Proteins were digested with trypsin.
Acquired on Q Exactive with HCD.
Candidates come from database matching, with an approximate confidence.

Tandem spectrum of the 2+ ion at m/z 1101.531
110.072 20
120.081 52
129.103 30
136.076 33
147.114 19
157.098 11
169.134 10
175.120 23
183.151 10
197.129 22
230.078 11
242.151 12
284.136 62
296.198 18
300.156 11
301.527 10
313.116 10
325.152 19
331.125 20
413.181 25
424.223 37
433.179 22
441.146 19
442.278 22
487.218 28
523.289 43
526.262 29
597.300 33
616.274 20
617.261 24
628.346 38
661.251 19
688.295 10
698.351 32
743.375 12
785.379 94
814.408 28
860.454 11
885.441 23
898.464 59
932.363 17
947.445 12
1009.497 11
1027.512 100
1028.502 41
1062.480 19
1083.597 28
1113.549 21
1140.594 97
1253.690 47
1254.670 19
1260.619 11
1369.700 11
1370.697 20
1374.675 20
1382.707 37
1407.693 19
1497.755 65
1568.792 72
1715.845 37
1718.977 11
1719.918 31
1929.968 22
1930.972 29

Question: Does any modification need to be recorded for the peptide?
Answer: No.

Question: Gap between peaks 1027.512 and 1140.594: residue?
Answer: The peaks are 113.082 apart, matching leucine or isoleucine (L/I) with residue mass 113.084.

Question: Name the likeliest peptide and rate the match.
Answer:
#1 GVDNTFADELIELSTALEHQ: 99%

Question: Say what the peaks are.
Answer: {"y2": 284.136, "y3": 413.181, "y4": 526.262, "y5": 597.300, "y6": 698.351, "y7": 785.379, "y8": 898.464, "y9": 1027.512, "y10": 1140.594, "y11": 1253.690, "y12": 1382.707, "y13": 1497.755, "y14": 1568.792, "y15": 1715.845, "y17": 1930.972, "b2": 157.098, "b5": 487.218, "b10": 1062.480, "b19²⁺": 1028.502, "y9-H2O": 1009.497, "b6-H2O": 616.274, "b6-NH3": 617.261, "b7-NH3": 688.295, "b9-NH3": 932.363, "a2": 129.103, "internal DN": 230.078, "internal DNT-H2O": 313.116, "internal DNT": 331.125, "Imm-H": 110.072, "Imm-F": 120.081}